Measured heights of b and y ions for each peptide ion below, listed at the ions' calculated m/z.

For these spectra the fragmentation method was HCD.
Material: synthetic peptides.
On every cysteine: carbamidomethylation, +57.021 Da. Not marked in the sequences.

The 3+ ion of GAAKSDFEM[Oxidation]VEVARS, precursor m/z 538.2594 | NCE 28
106.050  20 y1
129.066  84 b2
200.103  26 b3
216.632  3 y4++
262.151  51 y2
281.153  6 y5++
328.198  31 b4
330.687  49 y6++
333.188  213 y3
339.166  15 b7++
403.688  100 b8++
404.205  116 y7++
415.230  23 b5
432.257  527 y4
477.205  356 b9++
526.740  27 b10++
530.257  93 b6
561.299  999 y5
591.261  16 b11++
660.367  522 y6
677.325  193 b7
707.338  20 y12++
742.856  59 y13++
778.375  12 y14++
806.368  281 b8
807.403  148 y7
953.403  176 b9
1052.472  22 b10
1181.514  10 b11
1285.573  6 y11

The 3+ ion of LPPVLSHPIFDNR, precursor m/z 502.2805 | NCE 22
175.119  1 y1
211.144  217 b2
289.162  73 y2
308.197  4 b3
372.724  6 b7++
381.201  64 y6++
404.189  2 y3
407.265  6 b4
421.250  5 b8++
449.730  7 y7++
477.792  3 b9++
493.246  10 y8++
520.349  2 b5
549.788  31 y9++
551.257  14 y4
599.322  22 y10++
608.840  13 b11++
647.849  999 y11++
664.341  3 y5
696.375  60 y12++
744.440  9 b7
761.394  32 y6
898.453  4 y7
985.485  5 y8
1098.569  3 y9

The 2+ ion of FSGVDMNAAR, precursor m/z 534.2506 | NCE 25
175.119  81 y1
235.108  516 b2
246.156  50 y2
292.129  161 b3
317.193  37 y3
339.155  14 y6++
388.690  35 y7++
391.198  107 b4
417.200  44 y8++
431.236  153 y4
460.716  97 y9++
506.225  60 b5
562.277  237 y5
677.304  990 y6
776.372  147 y7
833.393  999 y8
920.425  447 y9

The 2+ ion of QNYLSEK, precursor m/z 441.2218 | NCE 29
147.113  413 y1
243.109  56 b2
276.155  134 y2
320.171  20 y5++
363.187  999 y3
406.172  44 b3
476.271  346 y4
639.335  327 y5
735.331  25 b6
753.378  93 y6

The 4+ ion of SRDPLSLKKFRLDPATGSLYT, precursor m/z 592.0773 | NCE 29
120.066  807 y1
283.129  301 y2
385.214  30 b7++
513.309  35 b9++
519.635  500 b13+++
575.665  73 b15+++
609.348  120 b16+++
628.355  327 b17+++
656.336  115 b6
657.365  999 b18+++
695.060  600 b19+++
749.415  303 b20+++
769.420  127 b7
778.949  358 b13++
862.994  55 b15++
897.515  43 b8
942.029  56 b17++
985.545  302 b18++
1042.087  282 b19++

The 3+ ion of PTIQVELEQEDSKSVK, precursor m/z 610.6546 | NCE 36
147.113  371 y1
199.108  378 b2
246.181  55 y2
312.192  151 b3
333.213  203 y3
440.250  999 b4
461.308  135 y4
539.319  365 b5
548.340  377 y5
663.367  288 y6
668.361  590 b6
781.445  62 b7
792.410  534 y7
910.488  77 b8
920.468  730 y8
1049.511  293 y9
1162.595  69 y10
1291.638  150 y11

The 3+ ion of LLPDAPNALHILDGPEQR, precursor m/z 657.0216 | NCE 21
175.119  6 y1
227.175  256 b2
303.178  9 y2
324.228  4 b3
510.292  14 b5
521.788  28 b10++
529.273  5 y4
532.778  13 y9++
586.294  63 y5
589.320  7 y10++
624.838  5 y11++
701.321  23 y6
730.386  101 y13++
765.905  96 y14++
814.405  30 y7
823.418  43 y15++
871.945  999 y16++
927.489  13 y8
928.487  7 y17++
1064.548  19 y9

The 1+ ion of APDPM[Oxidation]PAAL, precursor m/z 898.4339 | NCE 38
132.102  41 y1
169.097  816 b2
203.139  145 y2
274.176  77 y3
284.124  443 b3
371.229  999 y4
381.177  363 b4
518.264  44 y5
528.212  269 b5
615.317  109 y6
625.265  33 b6
696.302  34 b7

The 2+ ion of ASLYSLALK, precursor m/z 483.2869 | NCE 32
147.113  92 y1
159.076  215 b2
260.197  148 y2
272.160  163 b3
331.234  149 y3
347.710  16 y6++
404.252  30 y7++
435.224  131 b4
444.318  85 y4
447.768  4 y8++
531.350  539 y5
635.340  11 b6
694.413  999 y6
807.497  359 y7
894.529  141 y8

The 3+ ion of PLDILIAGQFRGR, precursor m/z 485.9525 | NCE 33
175.119  30 y1
211.144  128 b2
232.140  19 y2
326.171  221 b3
332.188  4 y5++
360.699  24 y6++
388.242  4 y3
396.217  87 y7++
439.255  52 b4
452.759  208 y8++
509.301  355 y9++
535.310  8 y4
552.339  22 b5
565.843  350 y10++
623.357  999 y11++
641.369  6 b12++
663.369  5 y5
679.899  503 y12++
720.390  16 y6
791.427  30 y7
904.511  17 y8
1017.595  4 y9

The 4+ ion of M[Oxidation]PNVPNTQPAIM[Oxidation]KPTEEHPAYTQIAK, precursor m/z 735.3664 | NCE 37
147.113  416 y1
218.150  523 y2
230.150  22 y4++
245.095  651 b2
331.234  185 y3
359.138  377 b3
446.250  259 y8++
458.207  924 b4
459.293  95 y4
555.260  60 b5
560.340  271 y5
669.302  290 b6
681.019  42 y18+++
683.324  52 b18+++
694.346  103 y12++
723.404  332 y6
742.873  420 y13++
776.387  62 b14++
794.441  218 y7
806.920  144 y14++
827.753  52 y22+++
880.438  259 y15++
891.493  999 y8
898.409  193 b8
972.498  67 y17++
1021.025  178 y18++
1028.552  127 y9
1157.595  85 y10
1286.638  65 y11
1387.685  78 y12
1484.738  449 y13
1612.833  49 y14